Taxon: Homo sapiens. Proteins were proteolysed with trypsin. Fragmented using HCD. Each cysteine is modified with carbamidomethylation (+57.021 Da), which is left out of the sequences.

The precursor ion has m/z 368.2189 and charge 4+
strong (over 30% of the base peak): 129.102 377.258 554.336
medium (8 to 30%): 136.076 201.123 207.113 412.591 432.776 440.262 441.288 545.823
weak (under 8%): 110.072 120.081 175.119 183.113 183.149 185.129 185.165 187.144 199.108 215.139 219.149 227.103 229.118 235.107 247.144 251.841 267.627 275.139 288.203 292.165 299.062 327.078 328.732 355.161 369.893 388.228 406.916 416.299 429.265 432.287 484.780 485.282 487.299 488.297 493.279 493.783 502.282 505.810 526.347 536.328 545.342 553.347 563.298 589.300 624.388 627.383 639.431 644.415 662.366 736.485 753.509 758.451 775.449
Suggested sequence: AYKPEQPLVRLR 0.99
Precursor error: -3.4 ppm
Bonds covered: 8 of 11
From protein: Lysyl oxidase homolog 2 (LOXL2, Q9Y4K0)
Species: Homo sapiens
Order not fixed by the main ion series: A1-Y2, L8-R10
Fragment assignments: y1 175.119 | y2 288.203 | y5^2+ 328.732 | y6 753.509 | y6^2+ 377.258 | y6^3+ 251.841 | y7^2+ 441.288 | y8^2+ 505.810 | y9^2+ 554.336 | y9^3+ 369.893 | y10^3+ 412.591 | b2 235.107 | b5 589.300 | y4-NH3 526.347 | y5-NH3 639.431 | y6-NH3 736.485 | y7-NH3^2+ 432.776 | y9-NH3^2+ 545.823 | a2 207.113 | internal PE-CO 199.108 | internal PE 227.103 | internal YK 292.165 | internal PEQ 355.161 | Y immonium 136.076